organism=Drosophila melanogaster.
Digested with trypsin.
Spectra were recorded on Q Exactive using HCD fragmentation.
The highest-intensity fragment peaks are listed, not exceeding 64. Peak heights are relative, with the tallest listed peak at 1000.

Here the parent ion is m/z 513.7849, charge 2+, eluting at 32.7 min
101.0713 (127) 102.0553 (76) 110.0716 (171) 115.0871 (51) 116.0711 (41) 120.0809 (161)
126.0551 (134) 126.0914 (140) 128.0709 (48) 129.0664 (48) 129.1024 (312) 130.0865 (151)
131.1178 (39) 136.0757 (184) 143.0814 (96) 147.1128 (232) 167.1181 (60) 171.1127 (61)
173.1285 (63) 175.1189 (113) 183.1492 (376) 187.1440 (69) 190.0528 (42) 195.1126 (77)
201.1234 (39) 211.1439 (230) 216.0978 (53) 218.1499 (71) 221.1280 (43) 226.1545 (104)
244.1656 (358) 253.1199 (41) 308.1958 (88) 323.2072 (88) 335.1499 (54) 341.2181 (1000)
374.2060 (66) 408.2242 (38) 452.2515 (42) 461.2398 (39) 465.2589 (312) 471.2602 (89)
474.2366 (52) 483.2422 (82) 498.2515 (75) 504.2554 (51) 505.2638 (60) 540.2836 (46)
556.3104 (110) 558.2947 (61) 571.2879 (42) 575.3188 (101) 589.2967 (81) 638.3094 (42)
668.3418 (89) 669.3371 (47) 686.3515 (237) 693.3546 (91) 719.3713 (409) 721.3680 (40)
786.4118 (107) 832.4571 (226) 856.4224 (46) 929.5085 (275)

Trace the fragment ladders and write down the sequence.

Neutral precursor mass: 1025.555 Da, from m/z 513.7849 at charge 2+.

y ladder from the C-terminus, baseline water + proton = 19.018:
y1 147.1128: +128.0950 = K
y2 244.1656: +97.0528 = P
y3 341.2181: +97.0525 = P
y5 556.3104: +215.0923 = maybe N + T, or Q + S; order not shown
y6 719.3713: +163.0609 = Y
y7 832.4571: +113.0858 = L/I
y8 929.5085: +97.0514 = P
End of the y ladder to MH+: 97.05 = P

b ladder as read from the N-terminus, with a proton (1.007) as the base:
b2 195.1126: +194.1053 = a mass that would fit P + P
b3 308.1958: +113.0832 = L/I
b4 471.2602: +163.0644 = Y
b5 558.2947: +87.0345 = S
b6 686.3515: +128.0568 = Q
What is left from the last b ion to MH+ less water: 322.20 = a gap (residues unknown)

Match: PPLYSQPPK, calculated mass 1025.555 Da. Note that the steps do not separate L from I.

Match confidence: confident
Labelled peaks: 101.0713 [Q immonium], 129.1024 [y1-H2O], 130.0865 [y1-NH3], 136.0757 [Y immonium], 147.1128 [y1], 167.1181 [a2], 183.1492 [internal-PL-CO], 195.1126 [b2], 211.1439 [internal-PL], 216.0978 [internal-SQ], 226.1545 [y2-H2O], 244.1656 [y2], 308.1958 [b3], 323.2072 [y3-H2O], 341.2181 [y3], 374.2060 [internal-PLY], 452.2515 [y4-NH3], 461.2398 [internal-PLYS], 465.2589 [y8++], 471.2602 [b4], 540.2836 [b5-H2O], 556.3104 [y5], 558.2947 [b5], 589.2967 [internal-PLYSQ], 668.3418 [b6-H2O], 686.3515 [b6], 719.3713 [y6], 832.4571 [y7], 929.5085 [y8]